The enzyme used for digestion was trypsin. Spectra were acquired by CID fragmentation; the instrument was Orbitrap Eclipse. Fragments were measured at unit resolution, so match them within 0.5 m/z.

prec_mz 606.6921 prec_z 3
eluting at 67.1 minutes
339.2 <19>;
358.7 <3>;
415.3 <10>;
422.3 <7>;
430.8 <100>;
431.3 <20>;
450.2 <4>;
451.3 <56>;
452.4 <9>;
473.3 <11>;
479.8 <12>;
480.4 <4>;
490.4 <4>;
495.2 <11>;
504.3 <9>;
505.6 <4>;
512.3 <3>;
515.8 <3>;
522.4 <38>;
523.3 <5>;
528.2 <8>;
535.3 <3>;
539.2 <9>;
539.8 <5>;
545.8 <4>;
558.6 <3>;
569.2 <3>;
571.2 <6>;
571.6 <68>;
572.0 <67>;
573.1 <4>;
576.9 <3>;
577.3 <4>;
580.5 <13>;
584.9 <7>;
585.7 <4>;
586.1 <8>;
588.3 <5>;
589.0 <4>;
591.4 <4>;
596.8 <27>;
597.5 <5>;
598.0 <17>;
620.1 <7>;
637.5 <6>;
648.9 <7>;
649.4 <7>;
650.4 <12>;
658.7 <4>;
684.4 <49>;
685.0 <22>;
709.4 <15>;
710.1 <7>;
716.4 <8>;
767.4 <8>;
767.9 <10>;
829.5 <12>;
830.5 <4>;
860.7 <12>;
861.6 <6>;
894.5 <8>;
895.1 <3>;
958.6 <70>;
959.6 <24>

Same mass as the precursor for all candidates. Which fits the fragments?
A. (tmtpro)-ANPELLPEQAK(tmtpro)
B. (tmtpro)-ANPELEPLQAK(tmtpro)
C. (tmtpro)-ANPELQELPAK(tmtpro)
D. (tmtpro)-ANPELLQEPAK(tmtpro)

(tmtpro)-ANPELEPLQAK(tmtpro), labeled B. In terms of matched b and y ions, the counts are 7 for A, 10 for B, 8 for C and 6 for D.

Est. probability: 99%
Fragment annotation: {"b5^2": 415.3, "y5^2": 430.8, "y1": 451.3, "y1 iso1": 452.4, "b2-NH3": 473.3, "b6^2": 479.8, "b2": 490.4, "y6^2": 495.2, "y2-H2O": 504.3, "y2": 522.4, "y2 iso1": 523.3, "b8^2": 584.9, "b9^2": 648.9, "y3": 650.4, "b10^2": 684.4, "b4": 716.4, "b5": 829.5, "b5 iso1": 830.5, "y5": 860.7, "y5 iso1": 861.6, "b6": 958.6, "b6 iso1": 959.6}